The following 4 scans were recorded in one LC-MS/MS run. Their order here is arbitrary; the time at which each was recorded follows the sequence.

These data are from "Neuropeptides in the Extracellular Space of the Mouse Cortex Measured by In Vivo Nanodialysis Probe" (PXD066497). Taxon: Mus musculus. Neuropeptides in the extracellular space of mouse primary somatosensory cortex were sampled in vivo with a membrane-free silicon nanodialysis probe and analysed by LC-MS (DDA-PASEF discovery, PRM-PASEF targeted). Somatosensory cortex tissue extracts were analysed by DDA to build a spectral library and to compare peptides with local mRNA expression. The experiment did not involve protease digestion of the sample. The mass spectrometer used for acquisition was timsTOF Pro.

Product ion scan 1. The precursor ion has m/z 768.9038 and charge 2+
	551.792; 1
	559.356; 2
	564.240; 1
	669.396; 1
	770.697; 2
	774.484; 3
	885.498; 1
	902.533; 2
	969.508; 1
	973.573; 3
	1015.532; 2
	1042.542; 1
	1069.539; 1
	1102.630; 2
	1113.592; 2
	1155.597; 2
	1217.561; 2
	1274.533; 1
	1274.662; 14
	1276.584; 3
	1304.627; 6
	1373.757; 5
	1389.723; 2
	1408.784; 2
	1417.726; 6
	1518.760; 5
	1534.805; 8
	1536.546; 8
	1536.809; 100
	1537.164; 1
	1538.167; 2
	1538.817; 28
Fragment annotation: 559.356: y_5, 774.484: y_7, 902.533: y_8, 973.573: y_9, 1102.630: y_10, 1274.662: y_12, 1373.757: y_13, 564.240: b_5, 1417.726: b_13, 885.498: y_8-NH3, 1536.809: precursor
Plausible peptides:
1) YVGDEAQSKRGILT | confident, 99%
RT: 9.9 min

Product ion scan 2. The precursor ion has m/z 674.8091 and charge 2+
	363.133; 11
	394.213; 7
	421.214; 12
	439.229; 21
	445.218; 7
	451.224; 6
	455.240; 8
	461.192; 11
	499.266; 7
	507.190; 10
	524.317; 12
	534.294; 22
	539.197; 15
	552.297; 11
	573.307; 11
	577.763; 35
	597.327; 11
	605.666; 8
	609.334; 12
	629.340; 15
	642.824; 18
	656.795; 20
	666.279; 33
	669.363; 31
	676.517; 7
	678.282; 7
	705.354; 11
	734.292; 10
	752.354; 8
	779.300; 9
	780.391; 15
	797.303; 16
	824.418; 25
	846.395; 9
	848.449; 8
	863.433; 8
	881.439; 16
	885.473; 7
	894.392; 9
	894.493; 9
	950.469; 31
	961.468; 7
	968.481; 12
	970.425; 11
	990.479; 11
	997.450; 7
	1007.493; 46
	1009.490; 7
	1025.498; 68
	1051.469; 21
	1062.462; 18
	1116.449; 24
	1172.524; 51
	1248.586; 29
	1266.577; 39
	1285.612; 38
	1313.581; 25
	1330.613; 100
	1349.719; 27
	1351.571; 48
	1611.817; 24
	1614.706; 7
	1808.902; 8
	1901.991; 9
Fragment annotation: 797.303: y_10, 439.229: b_4, 609.334: b_6, 824.418: b_9, 881.439: b_10, 968.481: b_11, 1025.498: b_12, 1172.524: b_13, 363.133: y_4-H2O, 507.190: y_6-H2O, 779.300: y_10-H2O, 846.395: y_11-CH4SO, 1116.449: y_13-H2O, 421.214: b_4-H2O, 534.294: b_5-H2O, 705.354: b_8-H2O, 863.433: b_10-H2O, 950.469: b_11-H2O, 1007.493: b_12-H2O, 577.763: b_13-H2O^2
Plausible peptides:
1) LTHSLGGGTGSGM[Oxidation]GT | confident, 99%
RT: 7.6 min

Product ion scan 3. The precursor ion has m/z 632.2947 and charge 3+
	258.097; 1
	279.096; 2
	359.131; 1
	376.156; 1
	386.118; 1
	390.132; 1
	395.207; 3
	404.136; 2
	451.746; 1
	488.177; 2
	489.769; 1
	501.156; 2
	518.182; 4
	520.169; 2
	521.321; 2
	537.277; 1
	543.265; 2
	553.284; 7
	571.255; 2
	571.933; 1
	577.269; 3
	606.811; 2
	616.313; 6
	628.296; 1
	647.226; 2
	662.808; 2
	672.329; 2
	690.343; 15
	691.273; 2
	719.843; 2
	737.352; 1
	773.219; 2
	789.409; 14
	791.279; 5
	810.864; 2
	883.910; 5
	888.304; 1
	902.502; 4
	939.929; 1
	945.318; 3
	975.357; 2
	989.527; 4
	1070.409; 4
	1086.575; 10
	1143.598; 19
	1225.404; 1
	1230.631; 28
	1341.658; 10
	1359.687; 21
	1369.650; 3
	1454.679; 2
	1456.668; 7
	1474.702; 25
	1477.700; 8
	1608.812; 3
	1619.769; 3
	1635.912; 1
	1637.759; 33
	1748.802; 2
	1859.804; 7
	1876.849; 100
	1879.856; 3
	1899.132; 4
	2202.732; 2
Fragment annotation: 553.284: y_4, 690.343: y_5, 789.409: y_6, 395.207: y_6^2, 902.502: y_7, 451.746: y_7^2, 989.527: y_8, 1086.575: y_9, 1143.598: y_10, 1230.631: y_11, 1359.687: y_12, 1474.702: y_13, 1637.759: y_14, 883.910: y_15^2, 606.811: y_11-H2O^2, 1341.658: y_12-H2O, 1456.668: y_13-H2O, 1619.769: y_14-H2O, 810.864: y_14-NH3^2, 1748.802: y_15-H2O, 404.136: b_3-NH3, 518.182: b_4-H2O, 647.226: b_5-H2O, 791.279: b_7-H2O, 975.357: b_9-H2O, 279.096: internal-YD
Plausible peptides:
1) QEYDESGPSIVHRKCF | confident, 99%
RT: 11.4 min

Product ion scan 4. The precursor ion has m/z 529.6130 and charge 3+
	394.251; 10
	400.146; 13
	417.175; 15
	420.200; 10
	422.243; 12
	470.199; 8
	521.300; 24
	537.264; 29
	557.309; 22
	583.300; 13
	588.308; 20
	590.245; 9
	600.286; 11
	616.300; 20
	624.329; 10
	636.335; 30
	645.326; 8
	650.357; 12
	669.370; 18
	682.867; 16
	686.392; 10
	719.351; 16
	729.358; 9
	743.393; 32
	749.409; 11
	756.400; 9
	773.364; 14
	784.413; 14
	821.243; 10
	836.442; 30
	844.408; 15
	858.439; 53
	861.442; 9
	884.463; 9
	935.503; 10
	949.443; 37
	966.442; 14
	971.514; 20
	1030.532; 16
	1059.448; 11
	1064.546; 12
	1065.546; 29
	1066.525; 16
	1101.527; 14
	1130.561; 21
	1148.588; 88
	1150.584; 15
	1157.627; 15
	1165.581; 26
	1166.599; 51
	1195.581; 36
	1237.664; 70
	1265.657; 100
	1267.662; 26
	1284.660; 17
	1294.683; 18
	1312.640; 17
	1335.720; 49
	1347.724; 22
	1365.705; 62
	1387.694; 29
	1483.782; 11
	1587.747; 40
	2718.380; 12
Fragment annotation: 686.392: y_6, 858.439: y_8, 971.514: y_9, 1157.627: y_10, 1387.694: y_12, 616.300: b_5, 844.408: b_7, 1166.599: b_10, 1265.657: b_11, 682.867: b_12^2, 756.400: b_13^2, 669.370: y_6-NH3, 749.409: y_13-H2O^2, 1148.588: b_10-H2O, 624.329: b_11-H2O^2, 1347.724: b_12-NH3, 588.308: a_5, 1237.664: a_11, 417.175: internal-TEW
Plausible peptides:
1) AKTEWLDGKHVVFG | confident, 99%
RT: 13.6 min